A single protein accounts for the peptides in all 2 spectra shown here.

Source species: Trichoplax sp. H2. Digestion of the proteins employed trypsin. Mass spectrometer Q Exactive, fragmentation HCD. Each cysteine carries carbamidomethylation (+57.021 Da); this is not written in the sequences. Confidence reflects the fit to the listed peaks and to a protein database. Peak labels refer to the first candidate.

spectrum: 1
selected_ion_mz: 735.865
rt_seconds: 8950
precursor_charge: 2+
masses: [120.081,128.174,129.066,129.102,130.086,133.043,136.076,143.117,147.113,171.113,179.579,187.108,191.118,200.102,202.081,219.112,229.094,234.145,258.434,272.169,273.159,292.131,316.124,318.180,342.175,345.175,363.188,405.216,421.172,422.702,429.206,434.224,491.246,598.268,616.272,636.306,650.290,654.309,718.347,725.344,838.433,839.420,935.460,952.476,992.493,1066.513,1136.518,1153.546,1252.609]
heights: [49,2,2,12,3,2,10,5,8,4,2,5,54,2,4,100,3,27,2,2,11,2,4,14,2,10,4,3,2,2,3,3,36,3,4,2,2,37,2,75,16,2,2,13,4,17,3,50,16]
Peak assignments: 147.113 [y1], 234.145 [y2], 363.188 [y3], 434.224 [y4], 491.246 [y5], 654.309 [y6], 725.344 [y7], 838.433 [y8], 952.476 [y9], 1066.513 [y10], 1153.546 [y11], 1252.609 [y12], 219.112 [b2], 318.180 [b3], 405.216 [b4], 129.102 [y1-H2O], 130.086 [y1-NH3], 345.175 [y3-H2O], 636.306 [y6-H2O], 1136.518 [y11-NH3], 616.272 [b6-NH3], 191.118 [a2], 129.066 [int(GA)], 143.117 [int(AV-CO)], 171.113 [int(AV)], 187.108 [int(VS)], 202.081 [int(SN)], 229.094 [int(NN)], 292.131 [int(AYG)], 316.124 [int(SNN)], 342.175 [int(NNI)], 421.172 [int(YGAE)], 429.206 [int(SNNI)], 120.081 [F immonium], 136.076 [Y immonium]
Peptide candidates:
  FAVSNNIAYGAESK	0.99

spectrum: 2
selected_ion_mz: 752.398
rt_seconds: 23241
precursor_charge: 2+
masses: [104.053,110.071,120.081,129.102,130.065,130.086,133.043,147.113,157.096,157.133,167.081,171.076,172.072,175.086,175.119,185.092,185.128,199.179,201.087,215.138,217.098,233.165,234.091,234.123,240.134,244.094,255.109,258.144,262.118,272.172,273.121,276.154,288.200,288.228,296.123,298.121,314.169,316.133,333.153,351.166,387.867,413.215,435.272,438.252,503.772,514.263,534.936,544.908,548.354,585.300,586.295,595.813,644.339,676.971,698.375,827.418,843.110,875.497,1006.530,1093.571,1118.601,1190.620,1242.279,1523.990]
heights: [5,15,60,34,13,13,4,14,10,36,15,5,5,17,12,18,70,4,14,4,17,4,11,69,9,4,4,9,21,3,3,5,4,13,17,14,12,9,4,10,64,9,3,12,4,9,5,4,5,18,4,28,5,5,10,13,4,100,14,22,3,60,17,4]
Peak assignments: 175.119 [y1], 288.200 [y2], 435.272 [y3], 548.354 [y4], 875.497 [y7], 438.252 [y7++], 1006.530 [y8], 503.772 [y8++], 1093.571 [y9], 1190.620 [y10], 595.813 [y10++], 185.128 [b2], 314.169 [b3], 157.133 [a2], 157.096 [int(PS-CO)], 167.081 [int(PS-H2O)], 185.092 [int(PS)], 201.087 [int(AE)], 298.121 [int(PSM-H2O)], 316.133 [int(PSM)], 104.053 [M immonium], 120.081 [F immonium]
Peptide candidates:
  LAEPSMPTELFLR	0.99

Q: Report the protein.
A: Uncharacterized protein (TRIADDRAFT_63461, B3RIV0, Trichoplax adhaerens).

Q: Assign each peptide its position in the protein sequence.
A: FAVSNNIAYGAESK (345-358), LAEPSMPTELFLR (462-474).

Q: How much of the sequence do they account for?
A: The protein has 718 residues and they cover 27 of them (4%).